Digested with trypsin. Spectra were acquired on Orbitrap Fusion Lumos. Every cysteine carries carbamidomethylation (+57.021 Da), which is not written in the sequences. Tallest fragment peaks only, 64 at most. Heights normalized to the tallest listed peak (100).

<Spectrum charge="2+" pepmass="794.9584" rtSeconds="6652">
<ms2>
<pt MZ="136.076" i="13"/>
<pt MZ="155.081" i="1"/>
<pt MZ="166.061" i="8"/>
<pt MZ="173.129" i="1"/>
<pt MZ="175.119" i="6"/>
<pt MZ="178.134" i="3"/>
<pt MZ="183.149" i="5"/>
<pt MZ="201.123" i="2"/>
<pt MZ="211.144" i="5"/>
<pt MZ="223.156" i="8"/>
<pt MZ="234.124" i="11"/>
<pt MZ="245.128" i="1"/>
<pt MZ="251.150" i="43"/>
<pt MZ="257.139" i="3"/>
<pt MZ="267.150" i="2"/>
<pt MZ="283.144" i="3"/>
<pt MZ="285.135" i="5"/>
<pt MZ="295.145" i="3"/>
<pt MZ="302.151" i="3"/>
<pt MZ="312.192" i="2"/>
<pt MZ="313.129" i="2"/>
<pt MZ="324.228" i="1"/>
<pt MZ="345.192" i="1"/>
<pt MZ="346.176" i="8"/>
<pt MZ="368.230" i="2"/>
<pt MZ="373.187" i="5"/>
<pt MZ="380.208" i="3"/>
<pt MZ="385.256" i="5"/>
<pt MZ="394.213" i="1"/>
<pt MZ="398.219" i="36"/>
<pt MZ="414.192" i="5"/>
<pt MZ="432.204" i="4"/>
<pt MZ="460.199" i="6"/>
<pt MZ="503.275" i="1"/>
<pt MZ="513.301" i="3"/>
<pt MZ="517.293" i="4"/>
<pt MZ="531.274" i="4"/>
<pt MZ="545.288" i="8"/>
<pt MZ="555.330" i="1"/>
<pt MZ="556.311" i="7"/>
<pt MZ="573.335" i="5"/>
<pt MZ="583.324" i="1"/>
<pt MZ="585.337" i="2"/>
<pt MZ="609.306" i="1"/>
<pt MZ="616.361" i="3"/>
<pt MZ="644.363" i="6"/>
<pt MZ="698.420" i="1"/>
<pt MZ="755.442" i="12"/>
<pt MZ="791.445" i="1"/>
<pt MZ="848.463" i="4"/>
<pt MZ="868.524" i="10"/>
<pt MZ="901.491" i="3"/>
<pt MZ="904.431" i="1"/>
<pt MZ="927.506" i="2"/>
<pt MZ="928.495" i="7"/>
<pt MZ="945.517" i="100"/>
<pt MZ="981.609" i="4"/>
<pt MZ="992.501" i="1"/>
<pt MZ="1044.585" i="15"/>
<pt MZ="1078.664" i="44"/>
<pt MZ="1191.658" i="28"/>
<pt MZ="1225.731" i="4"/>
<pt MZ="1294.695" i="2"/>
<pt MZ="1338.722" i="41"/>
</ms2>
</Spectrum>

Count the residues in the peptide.
The peptide has 14 residues.

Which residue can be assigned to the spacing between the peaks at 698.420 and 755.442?
It works out to 57.022, which fits glycine (G) (residue mass 57.021).

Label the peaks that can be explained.
y(1) +R 175.119
y(3) +PI 385.256
y(5) +AE 585.337
y(6) +L 698.420
y(7) +G 755.442
y(8) +I 868.524
y(9) +I 981.609
y(10) +P 1078.664
y(11) +F 1225.731
b(2) +LS 201.123
y(3)-NH3 368.230
b(3)-H2O 346.176
a(2) 173.129
PII internal 324.228
immonium Y 136.076

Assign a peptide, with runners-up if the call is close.
  LSYFPIIGLAEPIR, probability 0.99
Looks chimeric with: LHFFVPGFAPLTSR [z=2] - b(2) 251.150, b(3) 398.219, b(4) 545.288, y(5) 573.335, y(7) 791.445, y(8) 848.463, y(9) 945.517, y(10) 1044.585, y(11) 1191.658, y(12) 1338.722